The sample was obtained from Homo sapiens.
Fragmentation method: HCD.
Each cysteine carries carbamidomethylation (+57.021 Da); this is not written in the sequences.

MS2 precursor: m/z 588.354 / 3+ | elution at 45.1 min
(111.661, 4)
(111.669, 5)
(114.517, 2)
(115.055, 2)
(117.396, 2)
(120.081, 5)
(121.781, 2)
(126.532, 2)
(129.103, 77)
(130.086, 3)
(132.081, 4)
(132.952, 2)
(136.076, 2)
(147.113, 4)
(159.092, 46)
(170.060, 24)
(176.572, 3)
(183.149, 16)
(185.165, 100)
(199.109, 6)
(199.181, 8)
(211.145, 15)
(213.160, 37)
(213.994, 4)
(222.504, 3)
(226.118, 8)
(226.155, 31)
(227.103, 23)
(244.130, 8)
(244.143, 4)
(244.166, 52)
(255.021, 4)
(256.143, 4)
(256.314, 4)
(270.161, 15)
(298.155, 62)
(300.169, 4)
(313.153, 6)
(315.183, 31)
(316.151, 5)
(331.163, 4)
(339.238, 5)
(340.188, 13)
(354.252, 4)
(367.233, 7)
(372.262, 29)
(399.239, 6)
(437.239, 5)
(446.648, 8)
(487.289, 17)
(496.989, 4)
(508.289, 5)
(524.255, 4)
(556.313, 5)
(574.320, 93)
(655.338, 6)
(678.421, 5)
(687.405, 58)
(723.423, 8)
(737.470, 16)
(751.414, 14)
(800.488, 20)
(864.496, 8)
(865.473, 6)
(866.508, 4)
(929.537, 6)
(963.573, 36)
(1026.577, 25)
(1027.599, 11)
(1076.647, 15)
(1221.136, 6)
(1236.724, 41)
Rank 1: VLWKPLPELLSDKPK
Confidence: 99%
Modified residues: none
Calculated mass: 1762.0393 Da
Share of listed intensity explained: 76%
Cleavages seen: 12 of 14
Organism: Homo sapiens
Observed mass: 1762.040 Da
Identified fragments: 129.103 y1-H2O; 130.086 y1-NH3; 147.113 y1; 159.092 imm W; 183.149 internal-PL-CO; 185.165 a2; 199.109 internal-PE-CO; 211.145 internal-PL; 213.160 b2; 226.155 y2-H2O; 227.103 internal-PE; 244.130 internal-DK; 244.143 y4++; 244.166 y2; 300.169 internal-LW; 313.153 internal-SDK-H2O; 315.183 internal-WK; 316.151 internal-LSD; 331.163 internal-SDK; 339.238 internal-KPL; 340.188 internal-LPE; 354.252 y3-H2O; 372.262 y3; 399.239 b3; 437.239 internal-PLPE; 487.289 y4; 556.313 y5-H2O; 574.320 y5; 687.405 y6; 737.470 b6; 800.488 y7; 929.537 y8; 963.573 b8; 1026.577 y9; 1076.647 b9; 1236.724 y11